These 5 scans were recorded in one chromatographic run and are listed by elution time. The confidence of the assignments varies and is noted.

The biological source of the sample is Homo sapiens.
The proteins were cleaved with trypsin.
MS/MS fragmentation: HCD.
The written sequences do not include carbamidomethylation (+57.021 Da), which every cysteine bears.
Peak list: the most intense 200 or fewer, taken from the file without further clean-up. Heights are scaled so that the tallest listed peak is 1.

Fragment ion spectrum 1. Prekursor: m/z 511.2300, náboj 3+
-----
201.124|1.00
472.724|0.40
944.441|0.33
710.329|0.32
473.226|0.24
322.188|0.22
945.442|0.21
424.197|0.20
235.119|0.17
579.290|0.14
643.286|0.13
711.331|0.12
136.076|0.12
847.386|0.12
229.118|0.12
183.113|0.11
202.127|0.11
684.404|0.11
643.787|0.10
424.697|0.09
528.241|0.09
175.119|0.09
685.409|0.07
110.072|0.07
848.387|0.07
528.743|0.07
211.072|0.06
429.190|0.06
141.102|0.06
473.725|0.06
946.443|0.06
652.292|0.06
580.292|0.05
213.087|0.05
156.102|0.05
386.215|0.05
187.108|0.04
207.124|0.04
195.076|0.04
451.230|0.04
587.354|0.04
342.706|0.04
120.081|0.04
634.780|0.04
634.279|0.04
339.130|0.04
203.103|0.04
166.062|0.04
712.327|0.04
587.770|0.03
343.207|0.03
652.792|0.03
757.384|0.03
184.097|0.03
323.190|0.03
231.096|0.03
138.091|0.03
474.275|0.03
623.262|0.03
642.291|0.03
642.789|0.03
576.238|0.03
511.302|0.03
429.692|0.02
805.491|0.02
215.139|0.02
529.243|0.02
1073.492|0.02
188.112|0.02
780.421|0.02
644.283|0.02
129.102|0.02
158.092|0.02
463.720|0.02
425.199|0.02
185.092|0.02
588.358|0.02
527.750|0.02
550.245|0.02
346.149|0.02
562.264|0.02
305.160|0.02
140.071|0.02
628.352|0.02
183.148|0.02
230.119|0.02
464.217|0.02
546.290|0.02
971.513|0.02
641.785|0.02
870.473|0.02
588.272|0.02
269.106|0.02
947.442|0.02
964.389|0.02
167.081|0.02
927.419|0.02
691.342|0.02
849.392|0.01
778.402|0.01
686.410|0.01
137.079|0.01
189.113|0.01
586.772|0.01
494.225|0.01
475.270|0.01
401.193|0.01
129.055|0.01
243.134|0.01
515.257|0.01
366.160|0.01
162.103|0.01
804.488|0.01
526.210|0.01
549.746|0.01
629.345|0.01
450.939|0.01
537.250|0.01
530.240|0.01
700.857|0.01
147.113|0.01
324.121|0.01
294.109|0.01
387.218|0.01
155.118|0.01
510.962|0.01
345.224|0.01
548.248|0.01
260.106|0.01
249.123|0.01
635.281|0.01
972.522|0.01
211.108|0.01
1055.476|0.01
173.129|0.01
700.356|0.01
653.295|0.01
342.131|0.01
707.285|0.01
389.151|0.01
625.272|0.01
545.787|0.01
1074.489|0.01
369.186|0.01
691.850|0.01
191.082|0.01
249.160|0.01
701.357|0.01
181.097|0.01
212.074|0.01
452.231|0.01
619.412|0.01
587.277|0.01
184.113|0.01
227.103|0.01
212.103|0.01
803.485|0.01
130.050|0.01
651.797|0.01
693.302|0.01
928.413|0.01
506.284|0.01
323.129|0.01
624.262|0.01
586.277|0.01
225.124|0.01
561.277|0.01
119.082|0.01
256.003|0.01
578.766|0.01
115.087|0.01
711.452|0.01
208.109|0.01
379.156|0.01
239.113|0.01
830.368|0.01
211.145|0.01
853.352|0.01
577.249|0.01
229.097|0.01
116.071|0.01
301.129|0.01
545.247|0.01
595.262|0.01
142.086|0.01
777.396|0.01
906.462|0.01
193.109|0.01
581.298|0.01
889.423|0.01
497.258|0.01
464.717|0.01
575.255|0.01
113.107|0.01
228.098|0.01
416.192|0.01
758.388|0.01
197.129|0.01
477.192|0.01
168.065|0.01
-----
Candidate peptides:
1) DLETQ[Deamidated]PHMQEFR (99%)
Protein match: Prolyl 3-hydroxylase 1 (P3H1, Q32P28)
Protein positions: 199-210
Peak assignments: 201.124 -> a2; 472.724 -> y7(2+); 944.441 -> y7; 710.329 -> y5; 473.226 -> internal LETQ[Deamidated]; 322.188 -> y2; 945.442 -> y7+i; 424.197 -> y6(2+); 235.119 -> internal PH; 579.290 -> y4; 643.286 -> y10-H2O(2+); 711.331 -> y5+i; 847.386 -> y6; 229.118 -> b2; 202.127 -> a2+i; 643.787 -> y10-H2O(2+)+i; 424.697 -> y6(2+)+i; 528.241 -> y8-H2O(2+); 175.119 -> y1; 110.072 -> imm H; 848.387 -> y6+i; 528.743 -> y8-H2O(2+)+i; 946.443 -> y7+2i; 652.292 -> y10(2+); 580.292 -> y4+i; 213.087 -> internal ET-H2O; 207.124 -> internal PH-CO; 451.230 -> y3; 120.081 -> imm F; 203.103 -> internal ET-CO; 587.770 -> y9(2+); 652.792 -> y10(2+)+i; 323.190 -> y2+i; 231.096 -> internal ET; 623.262 -> internal PHMQE; 215.139 -> internal LE-CO; 529.243 -> y8-H2O(2+)+2i; 1073.492 -> y8; 644.283 -> y10-H2O(2+)+2i; 158.092 -> y1-NH3; 463.720 -> y7-H2O(2+); 425.199 -> y6(2+)+2i; 562.264 -> y4-NH3; 305.160 -> y2-NH3; 464.217 -> y7-H2O(2+)+i; 588.272 -> y9(2+)+i; 269.106 -> internal HM; 947.442 -> y7+3i; 927.419 -> y7-NH3; 849.392 -> y6+2i; 243.134 -> internal LE; 366.160 -> internal PHM; 526.210 -> internal HMQE; 537.250 -> y8(2+); 260.106 -> internal MQ; 211.108 -> b2-H2O; 1055.476 -> y8-H2O; 653.295 -> y10(2+)+2i; 389.151 -> internal MQE; 1074.489 -> y8+i; 452.231 -> y3+i; 227.103 -> internal Q[Deamidated]P; 693.302 -> y5-NH3; 624.262 -> internal PHMQE+i; 225.124 -> internal LE-H2O; 561.277 -> y4-H2O; 578.766 -> y9-H2O(2+); 830.368 -> y6-NH3; 581.298 -> y4+2i; 464.717 -> y7-H2O(2+)+2i

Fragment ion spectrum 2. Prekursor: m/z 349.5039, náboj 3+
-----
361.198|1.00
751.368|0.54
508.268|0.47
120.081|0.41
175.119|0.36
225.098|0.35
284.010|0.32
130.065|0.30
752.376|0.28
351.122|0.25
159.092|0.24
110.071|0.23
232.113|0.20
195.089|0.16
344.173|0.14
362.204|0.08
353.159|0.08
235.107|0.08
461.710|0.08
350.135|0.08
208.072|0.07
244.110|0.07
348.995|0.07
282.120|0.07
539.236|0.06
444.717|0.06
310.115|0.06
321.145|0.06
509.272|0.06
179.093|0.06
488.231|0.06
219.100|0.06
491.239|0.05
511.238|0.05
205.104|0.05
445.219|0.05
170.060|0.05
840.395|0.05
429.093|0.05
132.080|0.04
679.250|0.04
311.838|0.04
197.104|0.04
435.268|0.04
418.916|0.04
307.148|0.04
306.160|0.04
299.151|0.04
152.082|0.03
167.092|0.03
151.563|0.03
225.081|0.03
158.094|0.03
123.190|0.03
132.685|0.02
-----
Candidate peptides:
1) ASHGWFWR (99%)
Protein match: Tigger transposable element-derived protein 5 (TIGD5, Q53EQ6)
Protein positions: 167-174
Peak assignments: 361.198 -> y2; 751.368 -> y5; 508.268 -> y3; 120.081 -> imm F; 175.119 -> y1; 225.098 -> internal SH; 752.376 -> y5+i; 159.092 -> imm W; 110.071 -> imm H; 195.089 -> internal HG; 344.173 -> y2-NH3; 362.204 -> y2+i; 353.159 -> b4; 244.110 -> internal GW; 282.120 -> internal SHG; 539.236 -> b5; 444.717 -> y6(2+); 509.272 -> y3+i; 488.231 -> y7(2+); 491.239 -> y3-NH3; 511.238 -> a5; 445.219 -> y6(2+)+i; 197.104 -> internal SH-CO; 167.092 -> internal HG-CO; 158.094 -> y1-NH3

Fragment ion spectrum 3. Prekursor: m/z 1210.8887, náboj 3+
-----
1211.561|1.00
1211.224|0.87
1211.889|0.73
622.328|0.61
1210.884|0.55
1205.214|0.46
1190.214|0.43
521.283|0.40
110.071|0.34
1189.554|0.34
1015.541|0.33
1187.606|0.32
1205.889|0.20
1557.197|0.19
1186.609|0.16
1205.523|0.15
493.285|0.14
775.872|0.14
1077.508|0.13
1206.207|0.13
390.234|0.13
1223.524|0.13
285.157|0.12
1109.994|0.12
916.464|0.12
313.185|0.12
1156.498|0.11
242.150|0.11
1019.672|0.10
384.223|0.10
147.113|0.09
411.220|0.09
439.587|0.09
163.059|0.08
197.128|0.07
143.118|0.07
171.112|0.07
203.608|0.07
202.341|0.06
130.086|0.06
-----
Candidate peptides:
1) AVAAAHTFFVGNPEHMEMQQNLDYYQTM[Oxidation]SGVK (70%)
2) AVAAAHTFFVGNPEHM[Oxidation]EMQQNLDYYQTMSGVK (10%)
3) AVAAAHTFFVGNPEHMEM[Oxidation]QQNLDYYQTMSGVK (10%)
Protein match: Prolyl 3-hydroxylase 1 (P3H1, Q32P28)
Protein positions: 162-193
Peak assignments under the best match: 1211.561 -> prec(3+)+2i; 1211.224 -> prec(3+)+i; 1211.889 -> prec(3+)+3i; 622.328 -> b7; 1210.884 -> prec(3+); 1205.214 -> prec-NH3(3+); 521.283 -> b6; 110.071 -> imm H; 1189.554 -> prec-CH4SO(3+); 1015.541 -> b10; 1186.609 -> b12; 493.285 -> a6; 390.234 -> y4; 1109.994 -> y18(2+); 916.464 -> b9; 313.185 -> b4; 242.150 -> b3; 384.223 -> b5; 147.113 -> y1; 143.118 -> a2; 171.112 -> b2; 130.086 -> y1-NH3

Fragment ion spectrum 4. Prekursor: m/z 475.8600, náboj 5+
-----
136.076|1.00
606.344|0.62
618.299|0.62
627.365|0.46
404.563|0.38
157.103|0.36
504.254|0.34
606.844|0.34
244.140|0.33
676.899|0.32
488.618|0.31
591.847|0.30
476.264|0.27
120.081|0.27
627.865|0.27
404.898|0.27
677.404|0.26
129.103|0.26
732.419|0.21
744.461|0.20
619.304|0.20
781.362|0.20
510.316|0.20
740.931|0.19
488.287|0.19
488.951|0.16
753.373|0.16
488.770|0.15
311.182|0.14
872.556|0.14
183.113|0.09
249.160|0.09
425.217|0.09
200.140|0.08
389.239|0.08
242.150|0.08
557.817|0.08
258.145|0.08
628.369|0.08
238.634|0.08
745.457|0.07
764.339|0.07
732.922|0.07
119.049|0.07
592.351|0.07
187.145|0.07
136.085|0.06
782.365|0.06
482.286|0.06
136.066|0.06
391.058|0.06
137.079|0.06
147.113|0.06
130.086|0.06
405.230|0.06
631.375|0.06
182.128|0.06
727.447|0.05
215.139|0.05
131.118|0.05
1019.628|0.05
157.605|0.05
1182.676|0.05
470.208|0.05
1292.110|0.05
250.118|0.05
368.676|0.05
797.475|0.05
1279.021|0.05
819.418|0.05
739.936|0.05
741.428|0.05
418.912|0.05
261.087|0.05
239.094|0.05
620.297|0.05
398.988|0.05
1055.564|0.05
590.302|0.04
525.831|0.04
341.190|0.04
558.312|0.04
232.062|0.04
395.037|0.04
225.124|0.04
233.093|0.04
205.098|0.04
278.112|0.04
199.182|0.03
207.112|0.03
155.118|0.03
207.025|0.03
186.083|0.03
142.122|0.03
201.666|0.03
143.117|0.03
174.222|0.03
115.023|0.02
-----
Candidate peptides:
1) RSPYNYLQVAYFKINKLEK via the M+1 peak (85%)
2) RSPYNYLQ[Deamidated]VAYFKINKLEK (5%)
Protein match: Prolyl 3-hydroxylase 1 (P3H1, Q32P28)
Protein positions: 143-161
Peak assignments under the best match: 136.076 -> imm Y; 618.299 -> b5; 627.365 -> y10(2+); 504.254 -> b4; 244.140 -> b2; 676.899 -> y11(2+); 591.847 -> y9(2+); 476.264 -> a4; 120.081 -> imm F; 627.865 -> y10(2+)+i; 677.404 -> y11(2+)+i; 129.103 -> y1-H2O; 732.419 -> y12-NH3(2+); 744.461 -> y6; 619.304 -> b5+i; 781.362 -> b6; 510.316 -> y8(2+); 740.931 -> y12(2+); 872.556 -> y7; 389.239 -> y3; 242.150 -> internal LQ; 258.145 -> y2-H2O; 628.369 -> y10(2+)+2i; 764.339 -> b6-NH3; 732.922 -> y12-NH3(2+)+i; 592.351 -> y9(2+)+i; 782.365 -> b6+i; 137.079 -> imm Y+i; 147.113 -> y1; 130.086 -> y1-NH3; 631.375 -> y5; 1019.628 -> y8; 1182.676 -> y9; 250.118 -> internal YN-CO; 797.475 -> y13(2+); 741.428 -> y12(2+)+i; 590.302 -> a5; 341.190 -> b3; 278.112 -> internal YN

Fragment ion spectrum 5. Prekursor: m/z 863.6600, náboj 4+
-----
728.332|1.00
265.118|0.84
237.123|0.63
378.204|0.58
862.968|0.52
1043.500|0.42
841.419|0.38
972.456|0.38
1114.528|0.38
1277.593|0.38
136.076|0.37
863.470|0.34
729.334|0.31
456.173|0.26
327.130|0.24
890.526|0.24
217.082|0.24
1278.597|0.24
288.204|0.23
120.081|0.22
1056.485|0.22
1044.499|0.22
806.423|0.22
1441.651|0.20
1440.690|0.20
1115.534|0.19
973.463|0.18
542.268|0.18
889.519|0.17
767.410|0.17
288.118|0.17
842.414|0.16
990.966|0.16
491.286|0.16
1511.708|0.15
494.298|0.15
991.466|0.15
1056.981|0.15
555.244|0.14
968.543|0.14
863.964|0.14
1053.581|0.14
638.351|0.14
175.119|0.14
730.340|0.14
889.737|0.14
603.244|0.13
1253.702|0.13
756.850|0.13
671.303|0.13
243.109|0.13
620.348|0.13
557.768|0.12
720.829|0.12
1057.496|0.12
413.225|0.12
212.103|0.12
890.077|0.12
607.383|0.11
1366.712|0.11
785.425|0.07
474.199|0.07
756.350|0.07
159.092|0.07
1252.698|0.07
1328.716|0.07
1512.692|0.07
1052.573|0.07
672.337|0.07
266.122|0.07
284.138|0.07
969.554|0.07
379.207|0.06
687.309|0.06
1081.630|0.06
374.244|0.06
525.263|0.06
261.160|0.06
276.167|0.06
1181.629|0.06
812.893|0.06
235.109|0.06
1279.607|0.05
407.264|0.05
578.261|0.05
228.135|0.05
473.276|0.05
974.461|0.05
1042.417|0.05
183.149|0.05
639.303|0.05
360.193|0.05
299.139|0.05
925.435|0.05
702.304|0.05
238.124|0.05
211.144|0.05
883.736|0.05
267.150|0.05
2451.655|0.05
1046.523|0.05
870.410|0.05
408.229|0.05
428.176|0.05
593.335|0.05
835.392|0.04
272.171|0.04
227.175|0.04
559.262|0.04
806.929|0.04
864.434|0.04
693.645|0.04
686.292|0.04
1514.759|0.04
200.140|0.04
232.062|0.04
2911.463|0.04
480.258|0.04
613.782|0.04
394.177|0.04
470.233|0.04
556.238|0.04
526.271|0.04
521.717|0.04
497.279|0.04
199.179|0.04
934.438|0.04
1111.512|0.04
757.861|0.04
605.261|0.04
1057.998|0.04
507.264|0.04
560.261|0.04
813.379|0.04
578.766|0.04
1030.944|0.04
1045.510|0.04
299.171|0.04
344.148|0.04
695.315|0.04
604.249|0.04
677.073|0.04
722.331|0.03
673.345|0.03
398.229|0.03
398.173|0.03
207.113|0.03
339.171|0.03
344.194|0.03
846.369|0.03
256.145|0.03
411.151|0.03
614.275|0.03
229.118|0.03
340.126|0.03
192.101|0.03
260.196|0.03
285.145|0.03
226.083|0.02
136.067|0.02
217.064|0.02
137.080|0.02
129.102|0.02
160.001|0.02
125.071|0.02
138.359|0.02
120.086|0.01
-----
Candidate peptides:
1) TYLLFFPNDEVMNQNLAYYAAMLGEEHTR via the M+1 peak (85%)
2) TYLLFFPN[Deamidated]DEVMNQNLAYYAAMLGEEHTR (5%)
Protein match: Prolyl 3-hydroxylase 1 (P3H1, Q32P28)
Protein positions: 326-354
Peak assignments under the best match: 728.332 -> y6; 265.118 -> b2; 237.123 -> a2; 378.204 -> b3; 1043.500 -> y9; 841.419 -> y7; 972.456 -> y8; 1114.528 -> y10; 1277.593 -> y11; 136.076 -> imm Y; 729.334 -> y6+i; 456.173 -> internal PNDE; 327.130 -> internal PND; 1278.597 -> y11+i; 120.081 -> imm F; 1056.485 -> y18(2+); 1044.499 -> y9+i; 1115.534 -> y10+i; 973.463 -> y8+i; 542.268 -> y4; 767.410 -> b6-H2O; 990.966 -> y17(2+); 491.286 -> b4; 1511.708 -> y13; 991.466 -> y17(2+)+i; 1056.981 -> y18(2+)+i; 555.244 -> internal PNDEV; 638.351 -> b5; 175.119 -> y1; 730.340 -> y6+2i; 756.850 -> y13(2+)+i; 243.109 -> internal NQ; 620.348 -> b5-H2O; 557.768 -> y10(2+); 720.829 -> y12(2+); 413.225 -> y3; 212.103 -> internal PN; 785.425 -> b6; 474.199 -> internal FPND; 756.350 -> y13(2+); 266.122 -> b2+i; 379.207 -> b3+i; 374.244 -> internal LLF; 261.160 -> internal LF; 276.167 -> y2; 812.893 -> y14(2+); 235.109 -> internal AY; 1279.607 -> y11+2i; 228.135 -> internal NL; 473.276 -> b4-H2O; 974.461 -> y8+2i; 639.303 -> y11(2+); 360.193 -> b3-H2O; 925.435 -> y16-NH3(2+); 238.124 -> a2+i; 408.229 -> internal LFF; 227.175 -> internal LL; 200.140 -> internal NL-CO; 470.233 -> internal NQNL; 199.179 -> internal LL-CO; 1045.510 -> y9+2i; 299.171 -> internal NLA; 344.148 -> internal DEV; 398.173 -> internal AYY; 207.113 -> y3(2+); 229.118 -> internal EV; 137.080 -> imm Y+i